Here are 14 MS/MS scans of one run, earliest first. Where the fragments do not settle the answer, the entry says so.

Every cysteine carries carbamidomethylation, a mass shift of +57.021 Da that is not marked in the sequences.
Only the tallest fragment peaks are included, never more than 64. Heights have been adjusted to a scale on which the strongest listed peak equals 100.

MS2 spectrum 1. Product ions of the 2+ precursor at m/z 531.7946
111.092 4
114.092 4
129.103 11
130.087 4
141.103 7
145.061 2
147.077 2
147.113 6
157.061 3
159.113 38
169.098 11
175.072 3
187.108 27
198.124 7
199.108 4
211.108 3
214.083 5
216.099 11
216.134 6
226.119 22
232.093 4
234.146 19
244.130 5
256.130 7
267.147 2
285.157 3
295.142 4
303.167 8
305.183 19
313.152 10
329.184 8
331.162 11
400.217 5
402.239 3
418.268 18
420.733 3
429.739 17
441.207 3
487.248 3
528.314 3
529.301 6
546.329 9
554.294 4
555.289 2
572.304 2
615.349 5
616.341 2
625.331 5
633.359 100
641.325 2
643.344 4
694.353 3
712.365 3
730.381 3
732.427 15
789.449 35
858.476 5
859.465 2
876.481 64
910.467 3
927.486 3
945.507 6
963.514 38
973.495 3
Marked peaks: 147.113: y1+ +K; 234.146: y2+ +S; 305.183: y3+ +A; 418.268: y4+ +L; 546.329: y5+ +Q; 633.359: y6+ +S; 732.427: y7+ +V; 789.449: y8+ +G; 876.481: y9+ +S; 963.514: y10+ +S; 187.108: b2+ +VS; 331.162: b4+ +SG; 129.103: y1-H2O+; 130.087: y1-NH3+; 216.134: y2-H2O+; 528.314: y5-H2O+; 529.301: y5-NH3+; 615.349: y6-H2O+; 858.476: y9-H2O+; 429.739: y9-H2O++; 945.507: y10-H2O+; 169.098: b2-H2O+; 256.130: b3-H2O+; 313.152: b4-H2O+; 159.113: a2+; 303.167: a4+; 145.061: internal-SG; 147.077: internal-SS-CO; 157.061: internal-SS-H2O; 175.072: internal-SS; 214.083: internal-SSG-H2O; 216.099: internal-SQ; 226.119: internal-SGV-H2O; 232.093: internal-SSG; 244.130: internal-SGV; 329.184: internal-SQL
Candidate peptides:
1) VSSGVSQLASK: 99%

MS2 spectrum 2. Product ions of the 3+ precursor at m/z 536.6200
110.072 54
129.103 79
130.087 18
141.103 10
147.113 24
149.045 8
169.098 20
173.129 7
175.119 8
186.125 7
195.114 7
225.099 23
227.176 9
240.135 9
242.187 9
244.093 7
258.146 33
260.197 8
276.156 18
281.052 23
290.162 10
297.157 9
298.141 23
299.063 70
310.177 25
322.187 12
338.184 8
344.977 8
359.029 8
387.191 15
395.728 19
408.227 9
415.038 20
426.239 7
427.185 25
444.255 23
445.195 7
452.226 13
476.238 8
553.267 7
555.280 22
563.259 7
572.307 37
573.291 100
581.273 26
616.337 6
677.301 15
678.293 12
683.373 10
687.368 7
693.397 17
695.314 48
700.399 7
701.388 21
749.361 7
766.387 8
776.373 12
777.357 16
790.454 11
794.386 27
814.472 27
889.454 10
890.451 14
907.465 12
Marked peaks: 147.113: y1+ +K; 276.156: y2+ +E; 476.238: y4+ +AQ(deam); 573.291: y5+ +P; 701.388: y6+ +K; 814.472: y7+ +L; 225.099: b2+ +HS; 338.184: b3+ +L; 452.226: b4+ +N; 581.273: b5+ +E; 695.314: b6+ +N; 794.386: b7+ +V; 907.465: b8+ +L; 129.103: y1-H2O+; 130.087: y1-NH3+; 258.146: y2-H2O+; 387.191: y3-H2O+; 555.280: y5-H2O+; 683.373: y6-H2O+; 563.259: b5-H2O+; 677.301: b6-H2O+; 678.293: b6-NH3+; 776.373: b7-H2O+; 777.357: b7-NH3+; 889.454: b8-H2O+; 890.451: b8-NH3+; 766.387: a7+; 141.103: internal-PA-CO; 169.098: internal-PA; 242.187: internal-LK; 244.093: internal-NE; 298.141: internal-PAQ(deam); 426.239: internal-KPAQ(deam); 427.185: internal-PAQ(deam)E; 110.072: Imm-H
Candidate peptides:
1) HSLNENVLKPAQ(deam)EK: 99%

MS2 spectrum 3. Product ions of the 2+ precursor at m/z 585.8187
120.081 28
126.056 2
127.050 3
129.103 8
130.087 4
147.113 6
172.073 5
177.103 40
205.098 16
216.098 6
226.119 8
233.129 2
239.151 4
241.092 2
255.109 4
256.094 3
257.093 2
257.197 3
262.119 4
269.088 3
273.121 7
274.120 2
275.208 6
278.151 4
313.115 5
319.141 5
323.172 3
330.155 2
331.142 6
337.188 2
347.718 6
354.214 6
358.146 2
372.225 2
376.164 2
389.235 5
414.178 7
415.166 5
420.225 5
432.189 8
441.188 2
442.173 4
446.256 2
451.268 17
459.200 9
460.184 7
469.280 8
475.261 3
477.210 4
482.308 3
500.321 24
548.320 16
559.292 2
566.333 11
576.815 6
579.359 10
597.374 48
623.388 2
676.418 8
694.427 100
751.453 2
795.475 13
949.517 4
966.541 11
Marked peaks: 147.113: y1+ +K; 275.208: y2+ +K; 500.321: y4+ +PQ; 597.374: y5+ +P; 694.427: y6+ +P; 347.718: y6++; 795.475: y7+ +T; 966.541: y9+ +GN; 205.098: b2+ +GF; 262.119: b3+ +G; 376.164: b4+ +N; 477.210: b5+ +T; 129.103: y1-H2O+; 130.087: y1-NH3+; 257.197: y2-H2O+; 482.308: y4-H2O+; 389.235: y7-H2O++; 446.256: y8-H2O++; 949.517: y9-NH3+; 475.261: y9-NH3++; 459.200: b5-H2O+; 460.184: b5-NH3+; 177.103: a2+; 576.815: precursor-H2O++; 172.073: internal-GN; 216.098: internal-NT; 226.119: internal-PQ; 255.109: internal-GNT-H2O; 273.121: internal-GNT; 319.141: internal-FGN; 323.172: internal-PPQ; 354.214: internal-PQK; 420.225: internal-PPPQ; 451.268: internal-PPQK; 548.320: internal-PPPQK; 120.081: Imm-F
Candidate peptides:
1) GFGNTPPPQKK: 99%

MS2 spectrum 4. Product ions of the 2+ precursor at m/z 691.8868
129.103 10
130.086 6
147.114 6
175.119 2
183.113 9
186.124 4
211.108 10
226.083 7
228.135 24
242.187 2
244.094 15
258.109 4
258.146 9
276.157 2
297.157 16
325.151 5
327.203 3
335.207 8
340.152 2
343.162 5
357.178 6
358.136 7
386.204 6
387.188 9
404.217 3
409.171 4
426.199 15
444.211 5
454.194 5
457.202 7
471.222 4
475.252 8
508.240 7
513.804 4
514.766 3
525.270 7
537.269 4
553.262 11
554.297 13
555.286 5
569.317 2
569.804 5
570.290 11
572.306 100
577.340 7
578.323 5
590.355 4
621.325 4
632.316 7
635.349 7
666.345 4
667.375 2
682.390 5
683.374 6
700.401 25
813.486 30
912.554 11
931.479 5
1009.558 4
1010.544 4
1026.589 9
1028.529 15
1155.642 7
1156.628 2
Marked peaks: 147.114: y1+ +K; 276.157: y2+ +E; 404.217: y3+ +Q; 475.252: y4+ +A; 572.306: y5+ +P; 700.401: y6+ +K; 813.486: y7+ +L; 912.554: y8+ +V; 1026.589: y9+ +N; 513.804: y9++; 1155.642: y10+ +E; 578.323: y10++; 635.349: y11++ +N; 228.135: b2+ +LN; 357.178: b3+ +E; 471.222: b4+ +N; 570.290: b5+ +V; 683.374: b6+ +L; 129.103: y1-H2O+; 130.086: y1-NH3+; 258.146: y2-H2O+; 386.204: y3-H2O+; 387.188: y3-NH3+; 554.297: y5-H2O+; 682.390: y6-H2O+; 569.317: y10-H2O++; 211.108: b2-NH3+; 340.152: b3-NH3+; 454.194: b4-NH3+; 553.262: b5-NH3+; 666.345: b6-NH3+; 226.083: internal-NE-H2O; 242.187: internal-LK; 244.094: internal-NE; 258.109: internal-QE; 297.157: internal-PAQ; 325.151: internal-ENV-H2O; 327.203: internal-NVL; 343.162: internal-ENV; 358.136: internal-NEN; 426.199: internal-PAQE
Candidate peptides:
1) LNENVLKPAQEK: 99%

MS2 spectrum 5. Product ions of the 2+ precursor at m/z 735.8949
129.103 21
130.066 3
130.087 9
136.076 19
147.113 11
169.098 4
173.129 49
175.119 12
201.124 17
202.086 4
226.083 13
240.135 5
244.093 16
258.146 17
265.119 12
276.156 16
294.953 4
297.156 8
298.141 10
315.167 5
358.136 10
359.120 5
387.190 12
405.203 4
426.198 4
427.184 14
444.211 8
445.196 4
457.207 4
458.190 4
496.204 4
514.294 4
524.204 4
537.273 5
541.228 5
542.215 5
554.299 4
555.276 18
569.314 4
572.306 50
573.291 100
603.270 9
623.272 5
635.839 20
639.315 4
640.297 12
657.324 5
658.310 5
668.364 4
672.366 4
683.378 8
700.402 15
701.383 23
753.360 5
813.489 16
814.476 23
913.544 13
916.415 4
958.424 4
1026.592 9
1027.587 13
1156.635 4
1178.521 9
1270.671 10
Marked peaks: 147.113: y1+ +K; 276.156: y2+ +E; 405.203: y3+ +Q(deam); 573.291: y5+ +PA; 701.383: y6+ +K; 814.476: y7+ +L; 913.544: y8+ +V; 1027.587: y9+ +N; 514.294: y9++; 1156.635: y10+ +E; 1270.671: y11+ +N; 635.839: y11++; 201.124: b2+ +SL; 315.167: b3+ +N; 444.211: b4+ +E; 657.324: b6+ +NV; 129.103: y1-H2O+; 130.087: y1-NH3+; 258.146: y2-H2O+; 387.190: y3-H2O+; 555.276: y5-H2O+; 683.378: y6-H2O+; 297.156: b3-H2O+; 298.141: b3-NH3+; 426.198: b4-H2O+; 427.184: b4-NH3+; 541.228: b5-NH3+; 639.315: b6-H2O+; 640.297: b6-NH3+; 173.129: a2+; 169.098: internal-PA; 226.083: internal-NE-H2O; 244.093: internal-NE; 358.136: internal-NEN; 457.207: internal-NENV
Candidate peptides:
1) SLNENVLKPAQ(deam)EK: 99%

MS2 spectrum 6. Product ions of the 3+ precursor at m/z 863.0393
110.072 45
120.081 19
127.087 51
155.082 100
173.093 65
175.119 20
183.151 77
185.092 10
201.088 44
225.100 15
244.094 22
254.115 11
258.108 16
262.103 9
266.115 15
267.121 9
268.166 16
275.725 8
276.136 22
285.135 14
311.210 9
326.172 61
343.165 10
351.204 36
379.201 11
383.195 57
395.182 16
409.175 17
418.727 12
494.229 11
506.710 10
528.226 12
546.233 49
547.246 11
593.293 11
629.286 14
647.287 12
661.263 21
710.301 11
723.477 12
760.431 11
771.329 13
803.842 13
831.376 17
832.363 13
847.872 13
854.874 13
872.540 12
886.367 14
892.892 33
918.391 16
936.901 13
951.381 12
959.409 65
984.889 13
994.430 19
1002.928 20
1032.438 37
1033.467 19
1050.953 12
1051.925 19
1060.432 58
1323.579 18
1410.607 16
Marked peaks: 262.103: y2+ +QN(deam); 409.175: y3+ +F; 546.233: y4+ +H; 661.263: y5+ +D; 831.376: y7+ +GL; 918.391: y8+ +S; 1032.438: y9+ +N; 1323.579: y11+ +YQ; 1410.607: y12+ +S; 959.409: y17++; 1002.928: y18++ +S; 1060.432: y19++ +D; 201.088: b2+ +AE; 258.108: b3+ +G; 244.094: y2-H2O+; 528.226: y4-H2O+; 1051.925: y19-NH3++; 173.093: a2+; 268.166: internal-GPL; 326.172: internal-PLD; 383.195: internal-GPLD; 110.072: Imm-H; 120.081: Imm-F
Candidate peptides:
1) AEGPLDSPSEGHSYQNSGLDHFQN(deam): 85%
2) AEGPLDSPSEGHSYQNSGLDHFQ(deam)N: 15%
The site of the modification is ambiguous.

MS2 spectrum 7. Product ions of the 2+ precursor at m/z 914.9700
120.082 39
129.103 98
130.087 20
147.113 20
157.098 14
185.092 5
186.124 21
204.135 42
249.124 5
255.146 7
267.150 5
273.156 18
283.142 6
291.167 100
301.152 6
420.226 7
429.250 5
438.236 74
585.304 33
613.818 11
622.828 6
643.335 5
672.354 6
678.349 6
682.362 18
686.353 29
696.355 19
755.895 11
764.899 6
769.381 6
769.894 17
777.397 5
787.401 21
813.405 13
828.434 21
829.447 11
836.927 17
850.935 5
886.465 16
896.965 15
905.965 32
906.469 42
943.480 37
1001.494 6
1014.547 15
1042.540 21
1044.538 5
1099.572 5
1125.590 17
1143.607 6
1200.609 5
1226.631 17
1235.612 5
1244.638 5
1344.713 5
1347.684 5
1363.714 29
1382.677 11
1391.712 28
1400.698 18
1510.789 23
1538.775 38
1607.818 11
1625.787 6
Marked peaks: 147.113: y1+ +K; 204.135: y2+ +G; 291.167: y3+ +S; 438.236: y4+ +F; 585.304: y5+ +F; 686.353: y6+ +T; 787.401: y7+ +T; 886.465: y8+ +V; 1001.494: y9+ +D; 1400.698: y12+ +GWR; 764.899: y13++ +K; 836.927: y15++ +GS; 157.098: b2+ +GV; 301.152: b4+ +GS; 429.250: b5+ +K; 672.354: b7+ +GW; 943.480: b9+ +RD; 1042.540: b10+ +V; 1143.607: b11+ +T; 1244.638: b12+ +T; 622.828: b12++; 1391.712: b13+ +F; 696.355: b13++; 1538.775: b14+ +F; 769.894: b14++; 1625.787: b15+ +S; 813.405: b15++; 130.087: y1-NH3+; 273.156: y3-H2O+; 420.226: y4-H2O+; 769.381: y7-H2O+; 1382.677: y12-H2O+; 1510.789: y13-H2O+; 755.895: y13-H2O++; 283.142: b4-H2O+; 1125.590: b11-H2O+; 1226.631: b12-H2O+; 613.818: b12-H2O++; 1607.818: b15-H2O+; 129.103: a2+; 186.124: a3+; 1014.547: a10+; 1363.714: a13+; 905.965: precursor-H2O++; 906.469: precursor-NH3++; 249.124: internal-TF; 120.082: Imm-F
Candidate peptides:
1) GVGSKGWRDVTTFFSGK: 99%

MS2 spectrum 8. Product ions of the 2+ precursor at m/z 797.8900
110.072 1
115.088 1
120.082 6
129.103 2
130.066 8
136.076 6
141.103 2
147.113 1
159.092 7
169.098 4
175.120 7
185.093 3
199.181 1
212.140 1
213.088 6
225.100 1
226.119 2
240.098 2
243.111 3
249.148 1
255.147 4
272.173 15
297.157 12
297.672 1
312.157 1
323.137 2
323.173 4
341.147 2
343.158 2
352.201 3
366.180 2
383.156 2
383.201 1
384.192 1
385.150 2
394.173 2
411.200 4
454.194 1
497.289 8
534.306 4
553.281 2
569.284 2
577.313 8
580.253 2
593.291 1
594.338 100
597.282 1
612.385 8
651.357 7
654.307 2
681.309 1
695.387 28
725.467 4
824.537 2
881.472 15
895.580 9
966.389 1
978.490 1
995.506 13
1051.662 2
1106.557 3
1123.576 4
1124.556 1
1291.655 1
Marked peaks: 175.120: y1+ +R; 272.173: y2+ +P; 497.289: y4+ +PQ; 594.338: y5+ +P; 695.387: y6+ +T; 881.472: y7+ +W; 995.506: y8+ +N; 1123.576: y9+ +Q; 1291.655: y11+ +PA; 255.147: y2-NH3+; 383.201: y3-NH3+; 577.313: y5-NH3+; 978.490: y8-NH3+; 1106.557: y9-NH3+; 553.281: y9-H2O++; 383.156: b4-H2O+; 454.194: b5-H2O+; 141.103: internal-PA-CO; 169.098: internal-PA; 185.093: internal-SP; 226.119: internal-PQ; 243.111: internal-QN; 297.157: internal-PAQ; 323.173: internal-PPQ; 384.192: internal-SPAQ; 411.200: internal-PAQN; 597.282: internal-PAQNW; 159.092: Imm-W
Candidate peptides:
1) ESSPAQNWTPPQPR: 99%

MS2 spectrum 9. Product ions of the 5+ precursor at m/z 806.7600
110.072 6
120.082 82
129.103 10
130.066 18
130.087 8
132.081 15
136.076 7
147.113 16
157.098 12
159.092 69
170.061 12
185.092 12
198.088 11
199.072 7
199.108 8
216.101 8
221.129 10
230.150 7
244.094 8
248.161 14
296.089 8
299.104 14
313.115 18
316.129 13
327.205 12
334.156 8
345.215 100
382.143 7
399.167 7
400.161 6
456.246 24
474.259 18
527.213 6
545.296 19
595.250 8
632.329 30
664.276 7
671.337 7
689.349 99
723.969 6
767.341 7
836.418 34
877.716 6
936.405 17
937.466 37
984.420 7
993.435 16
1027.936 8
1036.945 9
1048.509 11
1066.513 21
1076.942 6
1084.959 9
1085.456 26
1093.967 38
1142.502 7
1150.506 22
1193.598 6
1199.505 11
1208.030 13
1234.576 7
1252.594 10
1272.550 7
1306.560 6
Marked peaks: 147.113: y1+ +K; 248.161: y2+ +T; 345.215: y3+ +P; 474.259: y4+ +E; 545.296: y5+ +A; 632.329: y6+ +S; 689.349: y7+ +G; 836.418: y8+ +F; 937.466: y9+ +T; 1066.513: y10+ +E; 1252.594: y11+ +W; 185.092: b2+ +SP; 595.250: b6+; 936.405: b17++; 993.435: b18++ +N; 1036.945: b19++ +S; 1093.967: b20++ +N; 1150.506: b21++ +I; 767.341: b21+++; 1208.030: b22++ +D; 129.103: y1-H2O+; 130.087: y1-NH3+; 230.150: y2-H2O+; 327.205: y3-H2O+; 456.246: y4-H2O+; 671.337: y7-H2O+; 1048.509: y10-H2O+; 1234.576: y11-H2O+; 664.276: b7-H2O+; 984.420: b18-H2O++; 1027.936: b19-H2O++; 1084.959: b20-H2O++; 1085.456: b20-NH3++; 1199.505: b22-NH3++; 1306.560: b24-H2O++; 157.098: a2+; 198.088: internal-QS-H2O; 199.108: internal-PT; 216.101: internal-QS; 244.094: internal-DQ; 316.129: internal-WE; 334.156: internal-FW; 400.161: internal-DHF; 110.072: Imm-H; 120.082: Imm-F; 136.076: Imm-Y; 159.092: Imm-W
Candidate peptides:
1) SPSEGHSYQNSGLDHFQNSNIDQSFWETFGSAEPTK at M+1: 80%
2) SPSEGHSYQNSGLDHFQNSNIDQ(deam)SFWETFGSAEPTK: 5%

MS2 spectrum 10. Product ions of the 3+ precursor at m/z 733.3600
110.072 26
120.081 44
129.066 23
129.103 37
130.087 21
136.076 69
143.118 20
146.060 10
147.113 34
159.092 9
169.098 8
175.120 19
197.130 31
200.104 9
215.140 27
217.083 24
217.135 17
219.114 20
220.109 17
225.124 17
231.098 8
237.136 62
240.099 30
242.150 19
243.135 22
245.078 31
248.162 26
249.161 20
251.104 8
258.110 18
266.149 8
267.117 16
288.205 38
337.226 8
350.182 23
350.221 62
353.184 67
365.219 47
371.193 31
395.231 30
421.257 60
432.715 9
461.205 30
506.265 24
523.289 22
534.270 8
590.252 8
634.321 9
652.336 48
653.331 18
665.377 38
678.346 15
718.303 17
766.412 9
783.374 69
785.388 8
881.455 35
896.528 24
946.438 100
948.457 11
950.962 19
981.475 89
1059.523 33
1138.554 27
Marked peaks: 147.113: y1+ +K; 248.162: y2+ +T; 395.231: y3+ +F; 523.289: y4+ +Q; 652.336: y5+ +E; 783.374: y6+ +M; 946.438: y7+ +Y; 1059.523: y8+ +L; 237.136: b2+ +VH; 350.221: b3+ +L; 421.257: b4+ +A; 665.377: b6+ +PF; 881.455: b8+ +TD; 1138.554: b10+ +EQ; 129.103: y1-H2O+; 130.087: y1-NH3+; 506.265: y4-NH3+; 634.321: y5-H2O+; 169.098: internal-AP; 217.083: internal-TD; 240.099: internal-EQ-H2O; 242.150: internal-QL; 245.078: internal-DE; 258.110: internal-EQ; 353.184: internal-EQL-H2O; 371.193: internal-EQL; 461.205: internal-PFTD; 590.252: internal-PFTDE; 718.303: internal-PFTDEQ; 110.072: Imm-H; 120.081: Imm-F; 136.076: Imm-Y
Candidate peptides:
1) VHLAPFTDEQLYMEQFTK at M+1: 90%

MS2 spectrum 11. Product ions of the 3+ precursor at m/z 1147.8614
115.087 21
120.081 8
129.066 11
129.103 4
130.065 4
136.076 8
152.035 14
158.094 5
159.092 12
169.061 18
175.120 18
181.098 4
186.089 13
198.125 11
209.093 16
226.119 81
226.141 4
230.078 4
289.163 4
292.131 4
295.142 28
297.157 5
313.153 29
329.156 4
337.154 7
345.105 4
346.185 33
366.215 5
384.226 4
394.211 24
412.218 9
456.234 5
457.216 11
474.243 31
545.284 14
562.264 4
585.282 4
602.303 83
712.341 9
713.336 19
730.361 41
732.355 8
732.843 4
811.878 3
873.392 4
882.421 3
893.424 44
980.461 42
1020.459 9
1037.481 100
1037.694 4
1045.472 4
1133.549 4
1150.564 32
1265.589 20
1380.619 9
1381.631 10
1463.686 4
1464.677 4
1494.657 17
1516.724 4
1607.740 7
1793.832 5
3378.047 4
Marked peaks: 175.120: y1+ +R; 289.163: y2+ +N; 346.185: y3+ +G; 474.243: y4+ +Q; 545.284: y5+ +A; 602.303: y6+ +G; 730.361: y7+ +Q; 893.424: y8+ +Y; 980.461: y9+ +S; 1037.481: y10+ +G; 1150.564: y11+ +L; 1265.589: y12+ +D; 1380.619: y13+ +D; 1494.657: y14+ +N; 1607.740: y15+ +L; 1793.832: y16+ +W; 186.089: b2+ +GQ; 329.156: y3-NH3+; 456.234: y4-H2O+; 457.216: y4-NH3+; 585.282: y6-NH3+; 713.336: y7-NH3+; 1020.459: y10-NH3+; 1133.549: y11-NH3+; 1463.686: y27-H2O++; 169.061: b2-NH3+; 158.094: a2+; 129.066: internal-GA; 198.125: internal-QP-CO; 226.119: internal-QP; 230.078: internal-ND; 292.131: internal-YQ; 295.142: internal-PQS-H2O; 313.153: internal-PQS; 345.105: internal-NDD; 412.218: internal-PQSV; 120.081: Imm-F; 136.076: Imm-Y; 159.092: Imm-W; 1381.631: y13+ isotope
Candidate peptides:
1) GQPQSVTASSDKAFEDWLNDDLGSYQGAQGNR: 99%

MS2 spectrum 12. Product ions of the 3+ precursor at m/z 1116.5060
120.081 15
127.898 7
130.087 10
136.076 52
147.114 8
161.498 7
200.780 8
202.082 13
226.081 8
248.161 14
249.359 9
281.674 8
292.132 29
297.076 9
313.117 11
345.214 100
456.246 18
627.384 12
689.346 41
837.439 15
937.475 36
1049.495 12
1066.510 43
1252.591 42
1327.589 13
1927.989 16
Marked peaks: 147.114: y1+ +K; 248.161: y2+ +T; 345.214: y3+ +P; 689.346: y7+; 937.475: y9+ +TF; 1066.510: y10+ +E; 1252.591: y11+ +W; 292.132: b2+ +YQ; 130.087: y1-NH3+; 456.246: y4-H2O+; 1049.495: y10-NH3+; 202.082: internal-NS; 120.081: Imm-F; 136.076: Imm-Y
Candidate peptides:
1) YQNSGLDHFQNSNIDQSFWETFGSAEPTK: 90%

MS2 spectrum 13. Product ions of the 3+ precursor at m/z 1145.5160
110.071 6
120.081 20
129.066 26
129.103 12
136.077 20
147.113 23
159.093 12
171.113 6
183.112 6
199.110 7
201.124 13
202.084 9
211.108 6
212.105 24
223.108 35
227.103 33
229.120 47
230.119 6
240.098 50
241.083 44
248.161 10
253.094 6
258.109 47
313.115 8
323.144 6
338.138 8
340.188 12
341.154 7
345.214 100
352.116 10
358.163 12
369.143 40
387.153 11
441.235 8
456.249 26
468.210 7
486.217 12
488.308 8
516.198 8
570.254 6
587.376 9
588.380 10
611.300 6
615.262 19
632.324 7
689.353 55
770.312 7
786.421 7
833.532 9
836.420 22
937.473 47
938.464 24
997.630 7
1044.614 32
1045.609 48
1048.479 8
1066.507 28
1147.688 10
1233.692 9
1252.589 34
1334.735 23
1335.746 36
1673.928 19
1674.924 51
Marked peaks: 147.113: y1+ +K; 248.161: y2+ +T; 345.214: y3+ +P; 632.324: y6+ +SAE; 689.353: y7+ +G; 836.420: y8+ +F; 937.473: y9+ +T; 1066.507: y10+ +E; 1252.589: y11+ +W; 129.103: y1-H2O+; 456.249: y4-H2O+; 229.120: y4-NH3++; 223.108: a2+; 110.071: Imm-H; 120.081: Imm-F; 136.077: Imm-Y; 159.093: Imm-W
Candidate peptides:
1) SYQNSGLDHFQNSNIDQSFWETFGSAEPTK: 90%

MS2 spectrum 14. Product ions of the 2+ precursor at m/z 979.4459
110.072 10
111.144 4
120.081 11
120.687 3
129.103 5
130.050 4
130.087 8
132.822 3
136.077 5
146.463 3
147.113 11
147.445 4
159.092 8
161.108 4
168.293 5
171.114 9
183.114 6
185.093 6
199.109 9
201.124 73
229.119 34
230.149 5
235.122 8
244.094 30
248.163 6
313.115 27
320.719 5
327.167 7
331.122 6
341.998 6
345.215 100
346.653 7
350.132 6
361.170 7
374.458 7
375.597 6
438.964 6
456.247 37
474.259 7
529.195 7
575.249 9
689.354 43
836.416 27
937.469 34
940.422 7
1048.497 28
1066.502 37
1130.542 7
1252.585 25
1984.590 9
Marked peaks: 147.113: y1+ +K; 248.163: y2+ +T; 345.215: y3+ +P; 474.259: y4+ +E; 689.354: y7+ +GSA; 836.416: y8+ +F; 937.469: y9+ +T; 1066.502: y10+ +E; 1252.585: y11+ +W; 229.119: b2+ +N(deam)I; 129.103: y1-H2O+; 130.087: y1-NH3+; 230.149: y2-H2O+; 456.247: y4-H2O+; 1048.497: y10-H2O+; 201.124: a2+; 171.114: internal-PT-CO; 199.109: internal-PT; 244.094: internal-DQ; 120.081: Imm-F; 159.092: Imm-W
Candidate peptides:
1) N(deam)IDQSFWETFGSAEPTK: 98%

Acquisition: Sample source (organism): Homo sapiens. The technique used to fragment the peptides was HCD.